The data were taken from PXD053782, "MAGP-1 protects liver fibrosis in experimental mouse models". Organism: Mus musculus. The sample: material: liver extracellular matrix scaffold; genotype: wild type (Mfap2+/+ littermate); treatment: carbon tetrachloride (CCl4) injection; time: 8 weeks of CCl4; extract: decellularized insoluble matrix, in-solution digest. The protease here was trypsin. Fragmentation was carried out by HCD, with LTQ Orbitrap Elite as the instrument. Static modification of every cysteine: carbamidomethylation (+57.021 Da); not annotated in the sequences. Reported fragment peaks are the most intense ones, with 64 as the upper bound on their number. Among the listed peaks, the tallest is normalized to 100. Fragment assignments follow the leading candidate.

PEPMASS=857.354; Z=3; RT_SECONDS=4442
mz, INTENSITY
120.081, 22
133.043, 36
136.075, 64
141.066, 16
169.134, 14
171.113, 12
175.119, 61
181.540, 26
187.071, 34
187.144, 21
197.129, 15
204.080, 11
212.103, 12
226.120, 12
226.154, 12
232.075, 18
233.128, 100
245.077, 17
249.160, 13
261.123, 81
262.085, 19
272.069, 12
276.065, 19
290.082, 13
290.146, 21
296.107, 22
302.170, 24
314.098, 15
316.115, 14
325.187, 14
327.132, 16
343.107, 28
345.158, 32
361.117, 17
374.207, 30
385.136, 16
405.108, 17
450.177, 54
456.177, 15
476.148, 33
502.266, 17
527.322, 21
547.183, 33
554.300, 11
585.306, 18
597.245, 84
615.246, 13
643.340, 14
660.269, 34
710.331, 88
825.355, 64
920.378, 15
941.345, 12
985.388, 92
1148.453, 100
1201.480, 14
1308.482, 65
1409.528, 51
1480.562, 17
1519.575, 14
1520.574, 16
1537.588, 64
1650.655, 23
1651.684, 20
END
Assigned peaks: 120.081 -> immonium F | 133.043 -> immonium C(cam) | 136.075 -> immonium Y | 171.113 -> internal LG | 175.119 -> y(1) | 187.071 -> b(2) | 204.080 -> internal CA-CO | 232.075 -> internal CA | 233.128 -> internal PY-CO | 245.077 -> internal DE | 261.123 -> internal PY | 262.085 -> internal TC | 272.069 -> internal EC-H2O | 276.065 -> internal CD | 290.082 -> internal EC | 290.146 -> y(2) | 316.115 -> b(3) | 343.107 -> internal ECA-H2O | 345.158 -> internal CAL | 361.117 -> internal ECA | 374.207 -> internal LPY | 405.108 -> internal DEC | 450.177 -> y(3) | 476.148 -> b(4) | 502.266 -> internal PYLGA | 547.183 -> b(5) | 597.245 -> y(4) | 660.269 -> b(6) | 710.331 -> y(5) | 825.355 -> y(6) | 920.378 -> b(8) | 985.388 -> y(7) | 1148.453 -> y(8) | 1308.482 -> y(9) | 1409.528 -> y(10) | 1480.562 -> y(11) | 1519.575 -> y(12)-H2O | 1520.574 -> y(12)-NH3 | 1537.588 -> y(12) | 1650.655 -> y(13)
Call: ADECALPYLGATCYCDLFCN(+0.98)R (confidence 99%)
Modified residues: deamidation on N20 | Formula: C108H160N28O37S4 | Explained intensity: 80% | Backbone bonds with an ion: 18 of 20 | Protein: Tubulointerstitial nephritis antigen-like (Tinagl1, Q99JR5) | Position in protein: 58-78 | Precursor neutral mass: 2569.040 Da